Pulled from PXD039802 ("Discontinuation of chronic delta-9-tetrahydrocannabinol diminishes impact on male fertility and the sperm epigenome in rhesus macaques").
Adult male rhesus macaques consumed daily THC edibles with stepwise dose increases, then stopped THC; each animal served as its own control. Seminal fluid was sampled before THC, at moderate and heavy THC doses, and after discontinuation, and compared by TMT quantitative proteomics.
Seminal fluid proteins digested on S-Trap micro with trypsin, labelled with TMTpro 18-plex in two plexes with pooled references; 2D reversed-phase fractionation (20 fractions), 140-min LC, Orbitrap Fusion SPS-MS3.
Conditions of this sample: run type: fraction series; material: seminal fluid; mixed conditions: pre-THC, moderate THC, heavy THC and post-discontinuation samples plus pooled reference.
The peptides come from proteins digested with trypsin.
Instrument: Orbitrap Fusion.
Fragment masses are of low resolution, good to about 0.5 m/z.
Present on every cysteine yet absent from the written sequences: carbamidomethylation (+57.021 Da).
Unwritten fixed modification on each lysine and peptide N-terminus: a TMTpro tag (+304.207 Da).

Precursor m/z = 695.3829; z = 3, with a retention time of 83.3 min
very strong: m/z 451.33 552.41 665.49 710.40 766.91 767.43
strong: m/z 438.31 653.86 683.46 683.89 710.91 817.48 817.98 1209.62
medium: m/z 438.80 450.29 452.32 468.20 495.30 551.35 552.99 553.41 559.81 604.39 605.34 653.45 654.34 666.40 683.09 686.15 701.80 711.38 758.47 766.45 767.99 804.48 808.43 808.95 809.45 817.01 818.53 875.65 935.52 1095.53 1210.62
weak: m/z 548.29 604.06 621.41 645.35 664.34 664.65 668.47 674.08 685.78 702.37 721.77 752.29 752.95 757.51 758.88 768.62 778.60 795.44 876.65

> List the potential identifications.
ELEQMCNPIITK
Conf.: near certain
Could also be: none

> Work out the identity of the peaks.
[(552.41, "y2"), (766.91, "b10++"), (665.49, "y3"), (451.33, "y1"), (710.40, "b9++"), (817.48, "b11++"), (1209.62, "b7"), (653.86, "b8++"), (438.31, "y5++"), (875.65, "y5"), (1210.62, "b7 iso1"), (666.40, "y3 iso1"), (808.43, "b11-H2O++"), (1095.53, "b6"), (804.48, "b4"), (605.34, "b7++"), (935.52, "b5"), (817.01, "y11-H2O++"), (452.32, "y1 iso1"), (495.30, "y6++"), (778.60, "y4"), (548.29, "b6++"), (876.65, "y5 iso1")]

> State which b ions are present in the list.
b4, b5, b6, b7, b8, b9, b10 and b11.

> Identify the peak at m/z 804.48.
At m/z 804.48: b4, corresponding to the first 4 residues (ELEQ), charge 1+.